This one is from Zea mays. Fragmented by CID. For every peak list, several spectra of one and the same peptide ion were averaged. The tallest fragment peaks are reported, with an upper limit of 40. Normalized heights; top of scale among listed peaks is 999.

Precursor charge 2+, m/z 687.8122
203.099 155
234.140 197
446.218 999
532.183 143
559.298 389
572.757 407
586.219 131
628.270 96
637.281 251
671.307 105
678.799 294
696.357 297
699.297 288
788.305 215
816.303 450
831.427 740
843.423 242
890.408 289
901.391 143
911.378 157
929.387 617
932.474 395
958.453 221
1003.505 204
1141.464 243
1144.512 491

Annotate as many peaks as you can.
y2 +SK (234.140), y4 +PD (446.218), y5 +L (559.298), y6 +H (696.357), y7 +F (843.423), y8 +D (958.453), y10 +GE (1144.512), y10^2+ (572.757), y11^2+ +E (637.281), b5 (532.183), b7 +FH (816.303), b8 +L (929.387), b10 +PD (1141.464), y11-H2O^2+ (628.270), b8-H2O (911.378), a2 (203.099), a7 (788.305), a8 (901.391), prec-H2O^2+ (678.799)

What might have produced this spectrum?
TEGEDFHLPDSK
Probability: 99%